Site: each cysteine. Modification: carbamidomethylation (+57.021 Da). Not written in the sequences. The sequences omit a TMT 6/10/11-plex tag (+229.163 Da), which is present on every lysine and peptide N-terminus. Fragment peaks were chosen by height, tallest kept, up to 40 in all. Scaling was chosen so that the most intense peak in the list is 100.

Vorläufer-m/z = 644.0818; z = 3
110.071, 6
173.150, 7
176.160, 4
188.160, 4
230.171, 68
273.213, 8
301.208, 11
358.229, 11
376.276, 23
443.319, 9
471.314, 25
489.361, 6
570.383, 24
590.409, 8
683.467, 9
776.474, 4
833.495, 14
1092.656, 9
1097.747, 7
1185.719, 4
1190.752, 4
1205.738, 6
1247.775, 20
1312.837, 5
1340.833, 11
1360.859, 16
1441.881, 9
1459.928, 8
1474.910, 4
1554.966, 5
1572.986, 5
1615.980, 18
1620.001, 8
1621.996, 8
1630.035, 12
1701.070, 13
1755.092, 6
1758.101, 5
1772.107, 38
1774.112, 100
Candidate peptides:
1. AGLVIGKGGETIK: 0.99
Modifications: only the fixed ones | Chemical formula: C79[13C]12H159N18[15N]3O23 | Theoretical neutral mass: 1929.2231 Da | Precursor mass error: +0.2 ppm | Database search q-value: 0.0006 | Observed mass: 1929.224 Da
Peak assignments:
376.276 → y1
489.361 → y2
590.409 → y3
776.474 → y5
833.495 → y6
1190.752 → y7
1247.775 → y8
1360.859 → y9
1459.928 → y10
1630.035 → y12
301.208 → b1
358.229 → b2
471.314 → b3
570.383 → b4
683.467 → b5
1097.747 → b7
1340.833 → b10
1441.881 → b11
1554.966 → b12
273.213 → a1
443.319 → a3
1312.837 → a10
230.171 → whole tag

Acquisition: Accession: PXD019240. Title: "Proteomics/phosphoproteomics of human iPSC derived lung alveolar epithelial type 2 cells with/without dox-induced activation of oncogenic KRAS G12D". Biological source: Homo sapiens. Recorded for this sample: strain: iPSC line with NKX2-1 GFP and SFTPC tdTomato reporters; material: iPSC-derived alveolar epithelial type 2 cells; genotype: doxycycline-inducible KRAS G12D in AAVS1; extract: whole proteome; tmt mix: doxycycline vs vehicle. Enzyme used for proteolysis: trypsin. Measurements were performed with Q Exactive HF-X as the instrument. These are deconvoluted peaks, so an ion of higher charge, the precursor included, can appear at its 1+ m/z.